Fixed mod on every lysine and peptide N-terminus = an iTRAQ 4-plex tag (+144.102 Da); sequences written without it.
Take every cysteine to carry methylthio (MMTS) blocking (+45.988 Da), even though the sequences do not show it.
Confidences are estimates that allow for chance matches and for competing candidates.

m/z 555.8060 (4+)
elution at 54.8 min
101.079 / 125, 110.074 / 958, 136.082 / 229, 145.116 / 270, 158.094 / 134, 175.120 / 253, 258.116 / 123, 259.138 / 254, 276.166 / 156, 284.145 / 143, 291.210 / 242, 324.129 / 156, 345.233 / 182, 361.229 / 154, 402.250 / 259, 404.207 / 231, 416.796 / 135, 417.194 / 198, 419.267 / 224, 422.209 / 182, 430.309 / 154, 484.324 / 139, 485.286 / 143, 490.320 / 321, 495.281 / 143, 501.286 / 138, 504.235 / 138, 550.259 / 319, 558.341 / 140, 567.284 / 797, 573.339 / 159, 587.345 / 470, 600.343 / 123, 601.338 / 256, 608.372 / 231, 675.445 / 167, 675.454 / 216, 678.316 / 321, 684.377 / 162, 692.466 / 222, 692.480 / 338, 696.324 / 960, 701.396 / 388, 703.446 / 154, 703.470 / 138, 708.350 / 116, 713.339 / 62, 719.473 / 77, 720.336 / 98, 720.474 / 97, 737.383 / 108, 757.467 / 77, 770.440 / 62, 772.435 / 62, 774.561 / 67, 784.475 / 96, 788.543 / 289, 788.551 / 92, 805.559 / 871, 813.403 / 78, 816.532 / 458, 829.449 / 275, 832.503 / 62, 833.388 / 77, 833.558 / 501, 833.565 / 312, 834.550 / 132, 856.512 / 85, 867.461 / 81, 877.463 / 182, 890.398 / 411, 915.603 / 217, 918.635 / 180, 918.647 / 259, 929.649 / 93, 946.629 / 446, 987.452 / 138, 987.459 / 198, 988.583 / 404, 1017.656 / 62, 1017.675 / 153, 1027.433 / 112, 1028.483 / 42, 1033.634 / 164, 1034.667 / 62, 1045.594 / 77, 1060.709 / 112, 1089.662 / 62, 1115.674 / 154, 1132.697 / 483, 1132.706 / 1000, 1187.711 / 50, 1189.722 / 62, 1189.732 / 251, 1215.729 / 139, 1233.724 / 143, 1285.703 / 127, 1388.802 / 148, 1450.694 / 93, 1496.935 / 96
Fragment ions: 1132.706 b7; 696.324 y5; 110.074 imm(H); 805.559 a4; 567.284 y4; 833.558 b4; 816.532 b4-17; 946.629 b5; 890.398 y7; 692.480 a3; 678.316 y5-18; 550.259 y4-17; 918.647 a5; 259.138 y2-17; 175.120 y1; 608.372 b8-18^2+; 417.194 y6^2+; 987.459 y8; 422.209 y3-17; 324.129 int(GHE); 276.166 y2; 1115.674 b7-17; 703.446 b3-17; 1017.675 b6; 284.145 y4^2+; 558.341 b7-17^2+; 1215.729 b8-18; 158.094 y1-17; 720.474 b3; 833.388 y6
Peptide matches: {"RKFIIADTPGHEQYTR": 0.99}
Calculated mass: 2219.2055 Da
Precursor error: -4.8 ppm
Explained intensity: 48%
Bond coverage: 12 of 15
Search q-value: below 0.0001
Residues the ladder does not order: R1-F3, Q13-Y14

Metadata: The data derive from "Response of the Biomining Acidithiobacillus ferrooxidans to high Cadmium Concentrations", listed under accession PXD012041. The sample was taken from Acidithiobacillus ferrooxidans ATCC 53993. The sample: strain: ATCC 53993; material: cells; itraq mix: control (114), adapted to 100 mM CdSO4 (115), 60 min shock in 75 mM CdSO4 (116). Protein digestion was performed with trypsin. Instrument used: TripleTOF 5600.